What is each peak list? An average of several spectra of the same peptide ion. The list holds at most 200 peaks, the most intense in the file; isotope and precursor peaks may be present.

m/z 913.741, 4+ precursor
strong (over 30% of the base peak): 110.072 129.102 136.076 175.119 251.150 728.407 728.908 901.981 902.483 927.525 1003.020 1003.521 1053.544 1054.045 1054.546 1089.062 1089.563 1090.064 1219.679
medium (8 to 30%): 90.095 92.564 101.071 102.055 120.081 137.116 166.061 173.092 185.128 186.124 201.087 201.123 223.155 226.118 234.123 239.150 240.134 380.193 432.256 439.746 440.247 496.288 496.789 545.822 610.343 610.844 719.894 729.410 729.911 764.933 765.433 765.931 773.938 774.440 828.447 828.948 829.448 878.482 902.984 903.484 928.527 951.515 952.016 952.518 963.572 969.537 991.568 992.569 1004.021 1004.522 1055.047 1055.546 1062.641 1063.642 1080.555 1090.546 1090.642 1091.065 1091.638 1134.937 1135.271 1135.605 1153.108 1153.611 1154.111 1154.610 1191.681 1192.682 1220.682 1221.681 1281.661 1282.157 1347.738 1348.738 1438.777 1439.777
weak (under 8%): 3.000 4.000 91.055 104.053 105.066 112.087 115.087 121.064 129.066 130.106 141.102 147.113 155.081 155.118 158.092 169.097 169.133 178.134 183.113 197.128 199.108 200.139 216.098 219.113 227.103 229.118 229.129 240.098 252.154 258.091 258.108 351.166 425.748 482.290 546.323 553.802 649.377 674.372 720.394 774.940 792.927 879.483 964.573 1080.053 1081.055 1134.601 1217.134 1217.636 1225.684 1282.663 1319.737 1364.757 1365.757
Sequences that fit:
1) LHEIRTQLVEQKATCVFAEPQFRPAVVESVAR [99%]
Modifications: none; Intensity explained: 82%; Bonds covered: 19 of 31; Protein match: High-affinity zinc uptake system protein ZnuA (znuA, P39172)
Fragment annotation:
immonium Q: 101.071
immonium E: 102.055
immonium H: 110.072
immonium R-NH3: 112.087
immonium F: 120.081
int. PA-CO: 141.102
int. AT-H2O: 155.081
y1-NH3: 158.092
int. PA: 169.097
int. AT: 173.092
y1: 175.119
int. EP-CO: 199.108
int. KA: 200.139
int. AE: 201.087
int. VE-CO: 201.123
int. FA: 219.113
a2: 223.155
int. PQ: 226.118
int. EP: 227.103
int. VE: 229.118
y2-NH3: 229.129
int. EQ-H2O: 240.098
b2: 251.150
b2 13C: 252.154
int. EQ: 258.108
b3: 380.193
y4: 432.256
b7++: 439.746
b7++ 13C: 440.247
b8++: 496.288
b8++ 13C: 496.789
b9++: 545.822
b9++ 13C: 546.323
b10++: 610.343
b10++ 13C: 610.844
b5: 649.377
b11++: 674.372
y13-NH3++: 719.894
y13-NH3++ 13C: 720.394
y13++: 728.407
y13++ 13C: 728.908
y13++ 13C2: 729.410
y13++ 13C3: 729.911
b13-H2O++: 764.933
b13-H2O++ 13C: 765.433
b13-H2O++ 13C2: 765.931
b13++: 773.938
b13++ 13C: 774.440
b13++ 13C2: 774.940
y14++: 792.927
y15++: 828.447
y15++ 13C: 828.948
y15++ 13C2: 829.448
b7: 878.482
b7 13C: 879.483
y16++: 901.981
y16++ 13C: 902.483
y16++ 13C2: 902.984
y16++ 13C3: 903.484
y9: 927.525
y9 13C: 928.527
y17++: 951.515
y17++ 13C: 952.016
y17++ 13C2: 952.518
a8: 963.572
a8 13C: 964.573
b8: 991.568
b8 13C: 992.569
y18++: 1003.020
y18++ 13C: 1003.521
y18++ 13C2: 1004.021
y18++ 13C3: 1004.522
y19++: 1053.544
y19++ 13C: 1054.045
y19++ 13C2: 1054.546
y19++ 13C3: 1055.047
a9: 1062.641
a9 13C: 1063.642
y20-H2O++: 1080.053
y20-H2O++ 13C: 1080.555
y20-H2O++ 13C2: 1081.055
y20++: 1089.062
y20++ 13C: 1089.563
y20++ 13C2: 1090.064
b9: 1090.642
b9 13C: 1091.638
y30+++: 1134.601
y30+++ 13C: 1134.937
y30+++ 13C2: 1135.271
y30+++ 13C3: 1135.605
y21++: 1153.108
y21++ 13C: 1153.611
y21++ 13C2: 1154.111
y21++ 13C3: 1154.610
a10: 1191.681
a10 13C: 1192.682
y22++: 1217.134
y22++ 13C: 1217.636
b10: 1219.679
b10 13C: 1220.682
b10 13C2: 1221.681
y23++: 1281.661
y23++ 13C: 1282.157
y23++ 13C2: 1282.663
a11: 1319.737
b11: 1347.738
b11 13C: 1348.738
y13-NH3: 1438.777
y13-NH3 13C: 1439.777

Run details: Taxon: Escherichia coli. Fragmentation mode: HCD.